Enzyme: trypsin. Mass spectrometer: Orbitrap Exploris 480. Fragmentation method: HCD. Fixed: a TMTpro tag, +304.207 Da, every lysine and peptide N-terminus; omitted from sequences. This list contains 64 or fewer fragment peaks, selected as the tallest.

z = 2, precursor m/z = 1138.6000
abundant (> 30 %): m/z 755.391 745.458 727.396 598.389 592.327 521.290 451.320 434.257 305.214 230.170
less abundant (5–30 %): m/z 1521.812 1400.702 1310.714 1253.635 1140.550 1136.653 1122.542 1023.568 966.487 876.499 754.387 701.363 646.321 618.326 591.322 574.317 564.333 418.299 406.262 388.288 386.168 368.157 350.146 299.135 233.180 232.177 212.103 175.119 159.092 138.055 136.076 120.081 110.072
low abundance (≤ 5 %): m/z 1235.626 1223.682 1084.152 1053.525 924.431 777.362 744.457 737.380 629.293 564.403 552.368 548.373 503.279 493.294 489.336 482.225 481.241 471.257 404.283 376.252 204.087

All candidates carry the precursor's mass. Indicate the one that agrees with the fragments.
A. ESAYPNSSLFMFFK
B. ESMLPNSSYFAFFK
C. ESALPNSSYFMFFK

A, namely ESAYPNSSLFMFFK. Ion matches (b and y): 18 for A, 5 for B and 10 for C.

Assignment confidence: 99%
Assignments:
ion	m/z
b4	755.391
b3	592.327
y1	451.320
a4	727.396
b2	521.290
b1	434.257
y2	598.389
y3	745.458
whole tag	305.214
a3	564.333
y4	876.499
y5	1023.568
y10	1521.812
a1	406.262
PN internal	212.103
imm. F	120.081
b3-H2O	574.317
imm. Y	136.076
b6	966.487
b10	1400.702
PNSSLF internal	646.321
PNS internal	299.135
y6	1136.653
b8-H2O	1122.542
b9	1253.635
b8	1140.550
y8	1310.714
PNSS internal	386.168
y7	1223.682
b4-H2O	737.380
b7	1053.525
a2	493.294
b9-H2O	1235.626
b2-H2O	503.279